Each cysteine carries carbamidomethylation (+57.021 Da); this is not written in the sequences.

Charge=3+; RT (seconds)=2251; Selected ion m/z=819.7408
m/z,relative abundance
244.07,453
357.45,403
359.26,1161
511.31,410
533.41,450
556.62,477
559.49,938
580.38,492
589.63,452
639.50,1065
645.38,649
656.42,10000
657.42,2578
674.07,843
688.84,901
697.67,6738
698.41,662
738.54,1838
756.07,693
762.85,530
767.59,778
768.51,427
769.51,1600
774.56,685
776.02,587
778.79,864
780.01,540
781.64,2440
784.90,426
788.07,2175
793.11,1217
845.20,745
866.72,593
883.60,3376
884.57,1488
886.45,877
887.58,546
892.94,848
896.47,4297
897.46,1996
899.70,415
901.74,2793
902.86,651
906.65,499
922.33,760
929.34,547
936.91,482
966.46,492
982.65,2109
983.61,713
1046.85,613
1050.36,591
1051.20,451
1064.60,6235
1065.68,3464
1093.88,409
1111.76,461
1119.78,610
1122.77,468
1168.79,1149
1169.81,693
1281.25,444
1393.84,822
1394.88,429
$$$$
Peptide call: GRPQEAGAEPAPQGEVNLPAESPR (0.99)
Modifications: none; Chemical formula: C103H165N33O37; Mass error: -1.6 ppm; Explained intensity: 76%; Bonds covered: 13 of 23; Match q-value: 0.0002; Observed mass: 2456.201 Da
Labelled peaks:
* 656.42 = y6
* 697.67 = y13 2+
* 1064.60 = b11
* 896.47 = b9
* 1065.68 = b11 isotope
* 883.60 = y8
* 901.74 = b18 2+
* 657.42 = y6 isotope
* 781.64 = y15 2+
* 788.07 = b16 2+
* 982.65 = y9
* 897.46 = b9 isotope
* 738.54 = b15 2+
* 769.51 = y7
* 884.57 = y8 isotope
* 359.26 = y3
* 1168.79 = y11
* 639.50 = b6
* 559.49 = y5
* 674.07 = b14 2+
* 1393.84 = y13
* 767.59 = b8
* 845.20 = b17 2+
* 983.61 = y9 isotope
* 1169.81 = y11 isotope
* 645.38 = b13 2+
* 1122.77 = y22 2+
* 1111.76 = y10
* 1394.88 = y13 isotope
* 768.51 = b8 isotope

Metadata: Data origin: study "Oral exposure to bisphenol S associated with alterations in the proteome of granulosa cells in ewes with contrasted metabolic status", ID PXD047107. Sample species: Ovis aries. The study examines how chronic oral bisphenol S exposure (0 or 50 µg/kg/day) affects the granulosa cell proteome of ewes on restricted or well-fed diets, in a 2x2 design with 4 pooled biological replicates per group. Proteins were subjected to digestion with trypsin. The instrument was LTQ Orbitrap Velos. Fragment masses are of low resolution, good to about 0.5 m/z.